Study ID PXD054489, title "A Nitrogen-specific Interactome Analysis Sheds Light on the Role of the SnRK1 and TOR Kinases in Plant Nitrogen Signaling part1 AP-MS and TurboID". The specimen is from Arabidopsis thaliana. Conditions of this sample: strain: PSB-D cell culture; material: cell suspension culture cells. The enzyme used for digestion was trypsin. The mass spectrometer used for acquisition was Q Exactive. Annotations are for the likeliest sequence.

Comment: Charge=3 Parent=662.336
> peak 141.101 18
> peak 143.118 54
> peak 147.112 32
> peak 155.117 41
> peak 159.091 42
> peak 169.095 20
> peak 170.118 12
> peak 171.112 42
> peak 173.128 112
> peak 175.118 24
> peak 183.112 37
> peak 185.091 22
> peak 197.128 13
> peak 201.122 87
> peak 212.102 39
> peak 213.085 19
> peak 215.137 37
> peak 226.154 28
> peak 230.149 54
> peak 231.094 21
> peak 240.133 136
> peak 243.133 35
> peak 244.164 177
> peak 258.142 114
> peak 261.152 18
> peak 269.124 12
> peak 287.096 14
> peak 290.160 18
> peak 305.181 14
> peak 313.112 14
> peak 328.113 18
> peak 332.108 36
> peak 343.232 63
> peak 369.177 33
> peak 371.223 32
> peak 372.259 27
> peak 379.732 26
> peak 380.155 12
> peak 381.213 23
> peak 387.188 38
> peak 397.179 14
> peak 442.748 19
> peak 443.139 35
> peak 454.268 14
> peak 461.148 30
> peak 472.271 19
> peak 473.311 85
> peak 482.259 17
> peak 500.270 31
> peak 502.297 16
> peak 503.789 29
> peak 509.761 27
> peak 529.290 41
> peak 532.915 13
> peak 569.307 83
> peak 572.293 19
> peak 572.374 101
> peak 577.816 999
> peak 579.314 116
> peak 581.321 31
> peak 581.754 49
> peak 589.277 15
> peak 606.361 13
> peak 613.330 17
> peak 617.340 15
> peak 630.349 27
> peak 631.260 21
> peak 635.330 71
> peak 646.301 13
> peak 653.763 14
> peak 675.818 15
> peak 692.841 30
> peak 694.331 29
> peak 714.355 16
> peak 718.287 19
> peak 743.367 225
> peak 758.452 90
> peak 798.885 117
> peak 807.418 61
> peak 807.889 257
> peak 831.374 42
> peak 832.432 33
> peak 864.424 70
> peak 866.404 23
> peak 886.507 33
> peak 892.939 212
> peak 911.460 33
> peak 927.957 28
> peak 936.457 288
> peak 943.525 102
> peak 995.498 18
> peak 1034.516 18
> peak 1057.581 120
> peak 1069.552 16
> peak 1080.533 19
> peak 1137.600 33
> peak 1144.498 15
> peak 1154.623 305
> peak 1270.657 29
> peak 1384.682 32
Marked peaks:
internal GL-28: 143.118
y1: 147.112
Imm-W: 159.091
internal GL: 171.112
a2: 173.128
b2-18: 183.112
internal DP-28: 185.091
b2: 201.122
internal PN: 212.102
internal DP: 213.085
internal LE-28: 215.137
y2-18: 226.154
a3: 230.149
internal ET: 231.094
b3-18: 240.133
internal LE: 243.133
y2: 244.164
b3: 258.142
internal PNG: 269.124
internal DDP: 328.113
internal TDD: 332.108
a4: 343.232
b4: 371.223
y3: 372.259
y6(2+): 379.732
internal SGLE: 387.188
internal PNGGA: 397.179
internal ETDD: 461.148
y9(2+): 472.271
y4: 473.311
b5-18: 482.259
b5: 500.270
y10(2+): 529.290
y11-17(2+): 569.307
y5: 572.374
y11(2+): 577.816
y12(2+): 635.330
y13(2+): 692.841
y14(2+): 743.367
y6: 758.452
y15-18(2+): 798.885
y15(2+): 807.889
b8: 831.374
y16(2+): 864.424
y8: 886.507
y17(2+): 892.939
y18(2+): 936.457
y9: 943.525
y10: 1057.581
y11-17: 1137.600
y11: 1154.623
y13: 1384.682
Sequence: LSGLETDDPNGGAWVTKPK
P(correct): 99%
PTMs: none
Theoretical neutral mass: 1983.9902 Da
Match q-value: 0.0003
Neutral mass: 1983.986 Da